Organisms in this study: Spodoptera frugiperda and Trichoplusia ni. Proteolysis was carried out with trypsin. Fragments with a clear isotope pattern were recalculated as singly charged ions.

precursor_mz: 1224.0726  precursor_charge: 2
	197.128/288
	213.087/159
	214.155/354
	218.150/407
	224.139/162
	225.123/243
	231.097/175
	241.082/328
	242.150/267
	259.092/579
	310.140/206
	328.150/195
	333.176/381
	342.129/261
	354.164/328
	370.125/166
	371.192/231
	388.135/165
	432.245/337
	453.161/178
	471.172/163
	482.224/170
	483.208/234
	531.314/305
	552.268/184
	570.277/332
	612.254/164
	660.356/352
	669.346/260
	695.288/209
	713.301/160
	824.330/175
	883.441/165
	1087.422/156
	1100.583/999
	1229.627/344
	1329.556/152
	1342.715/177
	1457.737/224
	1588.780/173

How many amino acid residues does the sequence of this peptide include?
Length: 21 residues.

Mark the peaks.
218.150 y2; 333.176 y3; 432.245 y4; 531.314 y5; 660.356 y6; 1100.583 y10; 1229.627 y11; 1342.715 y12; 1457.737 y13; 1588.780 y14; 242.150 b2; 371.192 b3; 224.139 b2-H2O; 225.123 b2-NH3; 354.164 b3-NH3; 482.224 b4-H2O; 483.208 b4-NH3; 612.254 b5-NH3; 713.301 b6-NH3; 1087.422 b9-H2O; 1329.556 b11-H2O; 214.155 a2; 213.087 ET-H2O internal; 231.097 ET internal; 241.082 EE-H2O internal; 259.092 EE internal; 310.140 PET-H2O internal; 328.150 PET internal; 370.125 EEE-H2O internal; 388.135 EEE internal; 570.277 PETIE internal; 669.346 PETIEV internal

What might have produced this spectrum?
QLEEETEMDIEPETIEVVDAK 99%

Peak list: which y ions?
y2, y3, y4, y5, y6, y10, y11, y12, y13 and y14.